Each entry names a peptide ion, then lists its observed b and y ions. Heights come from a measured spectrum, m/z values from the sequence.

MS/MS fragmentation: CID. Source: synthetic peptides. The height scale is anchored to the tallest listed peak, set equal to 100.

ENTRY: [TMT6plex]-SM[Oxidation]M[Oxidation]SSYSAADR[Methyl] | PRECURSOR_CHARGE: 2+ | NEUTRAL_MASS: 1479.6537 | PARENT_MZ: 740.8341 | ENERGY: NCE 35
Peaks
304.162 : 4% [y2]
317.202 : 11% [b1]
348.669 : 1% [y6(2+)]
375.199 : 4% [y3]
446.236 : 8% [y4]
464.238 : 7% [b2]
509.219 : 6% [y9(2+)]
533.268 : 13% [y5]
582.737 : 2% [y10(2+)]
611.273 : 8% [b3]
696.331 : 38% [y6]
698.305 : 23% [b4]
783.363 : 16% [y7]
785.337 : 7% [b5]
870.395 : 15% [y8]
948.400 : 9% [b6]
1017.431 : 9% [y9]
1035.432 : 8% [b7]
1106.470 : 8% [b8]
1164.466 : 29% [y10]
1177.507 : 11% [b9]
1292.534 : 100% [b10]

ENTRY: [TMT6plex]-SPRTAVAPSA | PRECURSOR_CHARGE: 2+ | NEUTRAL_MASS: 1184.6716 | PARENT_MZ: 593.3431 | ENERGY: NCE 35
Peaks
177.087 : 3% [y2]
274.140 : 64% [y3]
317.202 : 20% [b1]
345.177 : 14% [y4]
371.724 : 13% [b5(2+)]
386.719 : 3% [y8(2+)]
414.255 : 2% [b2]
421.258 : 28% [b6(2+)]
435.246 : 3% [y9(2+)]
444.245 : 2% [y5]
456.777 : 79% [b7(2+)]
505.303 : 51% [b8(2+)]
515.282 : 6% [y6]
548.819 : 54% [b9(2+)]
570.356 : 22% [b3]
616.330 : 2% [y7]
671.404 : 3% [b4]
742.441 : 16% [b5]
772.431 : 3% [y8]
841.509 : 31% [b6]
869.484 : 47% [y9]
912.546 : 100% [b7]

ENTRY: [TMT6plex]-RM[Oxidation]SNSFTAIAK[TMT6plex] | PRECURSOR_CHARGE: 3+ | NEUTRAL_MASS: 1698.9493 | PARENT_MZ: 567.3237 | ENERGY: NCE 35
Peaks
376.276 : 40% [y1]
447.313 : 100% [y2]
535.269 : 40% [b7(2+)]
540.816 : 70% [y8(2+)]
560.397 : 30% [y3]
570.787 : 20% [b8(2+)]
627.329 : 60% [b9(2+)]
631.434 : 40% [y4]
662.848 : 20% [b10(2+)]
732.482 : 20% [y5]

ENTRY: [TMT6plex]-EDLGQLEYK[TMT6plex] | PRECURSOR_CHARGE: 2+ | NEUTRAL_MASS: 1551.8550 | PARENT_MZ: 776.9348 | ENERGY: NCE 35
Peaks
359.213 : 18% [b1]
376.276 : 22% [y1]
474.240 : 100% [b2]
539.339 : 60% [y2]
540.319 : 11% [y7(2+)]
587.324 : 25% [b3]
644.345 : 16% [b4]
668.382 : 25% [y3]
772.404 : 4% [b5]
781.466 : 10% [y4]
885.488 : 22% [b6]
909.524 : 7% [y5]
966.546 : 38% [y6]
1014.531 : 45% [b7]
1079.630 : 70% [y7]
1177.594 : 16% [b8]
1194.657 : 20% [y8]

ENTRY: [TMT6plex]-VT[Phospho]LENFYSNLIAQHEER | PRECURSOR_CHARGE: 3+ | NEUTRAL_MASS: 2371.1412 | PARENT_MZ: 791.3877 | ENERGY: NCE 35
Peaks
304.162 : 6% [y2]
329.239 : 2% [b1]
385.183 : 3% [y6(2+)]
433.204 : 7% [y3]
441.725 : 8% [y7(2+)]
498.267 : 4% [y8(2+)]
510.253 : 10% [b2]
555.289 : 4% [y9(2+)]
570.263 : 22% [y4]
598.805 : 21% [y10(2+)]
623.337 : 8% [b3]
680.336 : 13% [y11(2+)]
698.322 : 43% [y5]
752.379 : 17% [b4]
753.870 : 18% [y12(2+)]
769.359 : 100% [y6]
810.892 : 4% [y13(2+)]
866.422 : 19% [b5]
875.413 : 7% [y14(2+)]
882.443 : 46% [y7]
931.955 : 30% [y15(2+)]
970.479 : 9% [b14(2+)]
995.527 : 15% [y8]
1013.491 : 31% [b6]
1022.462 : 5% [y16(2+)]
1035.001 : 13% [b15(2+)]
1099.522 : 10% [b16(2+)]
1109.570 : 12% [y9]
1176.554 : 6% [b7]
1196.602 : 9% [y10]
1359.665 : 4% [y11]
1377.629 : 4% [b9]
1490.713 : 3% [b10]

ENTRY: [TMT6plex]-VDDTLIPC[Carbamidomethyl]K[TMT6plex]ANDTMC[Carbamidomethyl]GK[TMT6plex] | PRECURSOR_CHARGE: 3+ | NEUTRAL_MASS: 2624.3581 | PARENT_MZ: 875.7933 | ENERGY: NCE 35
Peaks
329.239 : 6% [b1]
376.276 : 6% [y1]
433.297 : 7% [y2]
444.266 : 23% [b2]
559.292 : 52% [b3]
593.328 : 13% [y3]
660.340 : 15% [b4]
724.368 : 9% [y4]
741.894 : 6% [y9(2+)]
750.928 : 9% [b9(2+)]
773.424 : 48% [b5]
786.447 : 9% [b10(2+)]
821.909 : 7% [y10(2+)]
825.416 : 100% [y5]
843.468 : 39% [b11(2+)]
886.508 : 45% [b6]
900.982 : 42% [b12(2+)]
926.978 : 19% [y12(2+)]
940.443 : 8% [y6]
951.506 : 6% [b13(2+)]
983.561 : 8% [b7]
1017.026 : 4% [b14(2+)]
1034.044 : 72% [y14(2+)]
1054.486 : 11% [y7]
1091.557 : 28% [y15(2+)]
1097.041 : 2% [b15(2+)]
1125.523 : 16% [y8]
1143.592 : 1% [b8]
1149.071 : 11% [y16(2+)]
1482.781 : 1% [y9]
1642.812 : 1% [y10]
1739.864 : 11% [y11]

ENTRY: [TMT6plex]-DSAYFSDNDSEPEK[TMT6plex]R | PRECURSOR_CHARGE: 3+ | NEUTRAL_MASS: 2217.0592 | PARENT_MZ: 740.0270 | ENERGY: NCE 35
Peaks
266.692 : 35% [y2(2+)]
345.197 : 10% [b1]
379.740 : 67% [y4(2+)]
432.229 : 7% [b2]
444.261 : 3% [y5(2+)]
487.777 : 100% [y6(2+)]
503.266 : 12% [b3]
532.377 : 7% [y2]
545.291 : 4% [y7(2+)]
602.312 : 82% [y8(2+)]
659.825 : 5% [y9(2+)]
661.419 : 1% [y3]
666.330 : 24% [b4]
703.341 : 9% [y10(2+)]
758.472 : 13% [y4]
776.876 : 9% [y11(2+)]
813.398 : 17% [b5]
858.407 : 6% [y12(2+)]
887.515 : 1% [y5]
893.926 : 5% [y13(2+)]
900.430 : 8% [b6]
937.442 : 27% [y14(2+)]
974.547 : 6% [y6]
1015.457 : 50% [b7]
1022.481 : 17% [b14(2+)]
1089.574 : 2% [y7]
1129.500 : 3% [b8]
1203.617 : 2% [y8]
1244.527 : 38% [b9]
1331.559 : 1% [b10]
1460.601 : 13% [b11]
1686.697 : 5% [b13]

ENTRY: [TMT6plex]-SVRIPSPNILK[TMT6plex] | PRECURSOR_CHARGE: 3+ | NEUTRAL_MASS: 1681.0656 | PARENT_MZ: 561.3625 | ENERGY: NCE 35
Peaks
245.184 : 2% [y2(2+)]
301.726 : 2% [y3(2+)]
343.232 : 1% [b4(2+)]
358.747 : 2% [y4(2+)]
376.276 : 75% [y1]
435.274 : 14% [b6(2+)]
483.800 : 3% [b7(2+)]
489.360 : 85% [y2]
499.316 : 1% [y7(2+)]
540.822 : 100% [b8(2+)]
572.372 : 1% [b3]
597.364 : 89% [b9(2+)]
602.444 : 45% [y3]
653.906 : 32% [b10(2+)]
683.443 : 1% [y10(2+)]
685.456 : 1% [b4]
716.487 : 15% [y4]
966.593 : 2% [b7]
1080.636 : 12% [b8]
1193.720 : 5% [b9]
1306.804 : 2% [b10]

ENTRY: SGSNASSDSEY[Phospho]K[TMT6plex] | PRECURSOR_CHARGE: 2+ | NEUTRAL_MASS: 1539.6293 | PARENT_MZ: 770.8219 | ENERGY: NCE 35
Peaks
346.136 : 5% [b4]
376.276 : 33% [y1]
417.173 : 29% [b5]
504.205 : 16% [b6]
519.223 : 2% [y6(2+)]
562.739 : 5% [y7(2+)]
591.237 : 6% [b7]
598.258 : 12% [y8(2+)]
619.305 : 66% [y2]
655.279 : 28% [y9(2+)]
698.795 : 28% [y10(2+)]
706.264 : 39% [b8]
727.306 : 17% [y11(2+)]
748.348 : 21% [y3]
793.296 : 6% [b9]
835.380 : 100% [y4]
922.338 : 12% [b10]
950.407 : 60% [y5]
1037.439 : 82% [y6]
1124.471 : 96% [y7]
1165.368 : 13% [b11]
1195.508 : 20% [y8]
1309.551 : 1% [y9]

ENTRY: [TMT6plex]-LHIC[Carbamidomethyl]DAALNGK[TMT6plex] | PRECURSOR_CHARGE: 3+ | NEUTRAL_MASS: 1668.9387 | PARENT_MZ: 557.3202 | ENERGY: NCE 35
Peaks
330.716 : 2% [y4(2+)]
376.276 : 3% [y1]
377.218 : 5% [b4(2+)]
433.297 : 19% [y2]
434.731 : 11% [b5(2+)]
470.250 : 17% [b6(2+)]
480.313 : 3% [b2]
505.768 : 100% [b7(2+)]
539.282 : 1% [y8(2+)]
547.340 : 20% [y3]
562.310 : 8% [b8(2+)]
593.397 : 3% [b3]
619.332 : 24% [b9(2+)]
647.842 : 5% [b10(2+)]
660.424 : 11% [y4]
731.461 : 3% [y5]
1010.529 : 2% [b7]